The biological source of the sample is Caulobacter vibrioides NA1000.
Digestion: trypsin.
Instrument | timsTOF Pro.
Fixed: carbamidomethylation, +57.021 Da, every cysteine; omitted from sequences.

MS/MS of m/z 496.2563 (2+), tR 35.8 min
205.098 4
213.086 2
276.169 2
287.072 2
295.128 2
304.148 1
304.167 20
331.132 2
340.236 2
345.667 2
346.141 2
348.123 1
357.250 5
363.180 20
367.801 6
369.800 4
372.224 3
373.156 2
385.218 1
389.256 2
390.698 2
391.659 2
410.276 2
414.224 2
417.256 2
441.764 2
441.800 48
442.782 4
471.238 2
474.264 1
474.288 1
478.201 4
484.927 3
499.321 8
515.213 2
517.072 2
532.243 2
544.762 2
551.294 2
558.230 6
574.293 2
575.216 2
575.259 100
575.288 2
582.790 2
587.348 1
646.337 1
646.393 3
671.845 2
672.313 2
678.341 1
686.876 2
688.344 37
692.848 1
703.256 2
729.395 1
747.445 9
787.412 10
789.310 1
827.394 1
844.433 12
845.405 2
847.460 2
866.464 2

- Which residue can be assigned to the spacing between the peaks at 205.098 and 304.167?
  Measured gap 99.069 versus residue mass 99.068: a match to valine (V).

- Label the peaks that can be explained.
  - y3, 363.180
- y5, 575.259
- y6, 688.344
- y7, 787.412
- y8, 844.433
- b2, 205.098
- b3, 304.167
- y5-NH3, 558.230
- a3, 276.169
- int PN[+0.9840], 213.086

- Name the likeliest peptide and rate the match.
  FGVLPN[+0.9840]GMR [secure]